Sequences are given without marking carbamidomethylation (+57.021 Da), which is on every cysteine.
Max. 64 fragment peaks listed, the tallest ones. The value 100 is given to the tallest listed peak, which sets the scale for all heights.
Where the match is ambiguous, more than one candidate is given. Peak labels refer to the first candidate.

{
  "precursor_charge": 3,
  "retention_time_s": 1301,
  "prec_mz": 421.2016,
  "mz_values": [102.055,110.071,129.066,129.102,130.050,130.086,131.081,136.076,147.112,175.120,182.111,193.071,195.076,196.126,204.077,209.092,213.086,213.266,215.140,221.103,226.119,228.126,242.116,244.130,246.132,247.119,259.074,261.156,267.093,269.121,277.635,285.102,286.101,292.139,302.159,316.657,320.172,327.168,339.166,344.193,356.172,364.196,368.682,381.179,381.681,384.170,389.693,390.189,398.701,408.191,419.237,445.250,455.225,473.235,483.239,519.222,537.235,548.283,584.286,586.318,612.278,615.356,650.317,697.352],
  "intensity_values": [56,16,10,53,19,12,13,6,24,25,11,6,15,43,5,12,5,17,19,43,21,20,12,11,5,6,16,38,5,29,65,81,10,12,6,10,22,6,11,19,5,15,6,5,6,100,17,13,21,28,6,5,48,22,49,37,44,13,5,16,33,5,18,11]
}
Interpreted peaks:
- imm(E), 102.055
- imm(H), 110.071
- y1-18, 129.102
- y1-17, 130.086
- y2^2+, 131.081
- y1, 147.112
- b2-64, 221.103
- y2-17, 244.130
- y2, 261.156
- b2-18, 267.093
- y4^2+, 269.121
- b2, 285.102
- y5-18^2+, 316.657
- b3-64, 320.172
- y3-64, 344.193
- a3, 356.172
- y6-18^2+, 381.179
- b3, 384.170
- y3, 408.191
- b4-64, 419.237
- y4-64, 473.235
- b4, 483.239
- y4-18, 519.222
- y4, 537.235
- b5-64, 548.283
- a5, 584.286
- y5-64, 586.318
- b5, 612.278
- y5, 650.317
Proposed sequence: M[Oxidation]HVVEIEM[Oxidation]NK, probability 0.99
Modifications: oxidation on M1 and oxidation on M8 | Elemental formula: C52H88N14O18S2 | Mass error: -1.0 ppm | Share of listed intensity explained: 61% | Bond coverage: 8 of 9 | Protein match: Myosin motor domain-containing protein (DPMN_026642, A0A9D4RDQ0) | Position in protein: 747-756 | Protein's organism: Dreissena polymorpha | Precursor neutral mass: 1260.583 Da | Order not fixed by the main ion series: M1-H2

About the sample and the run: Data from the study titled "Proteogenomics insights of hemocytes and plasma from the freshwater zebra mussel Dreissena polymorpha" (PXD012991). The biological source of the sample is Dreissena polymorpha. Peptides were generated by digestion with trypsin. Acquisition was done on Q Exactive.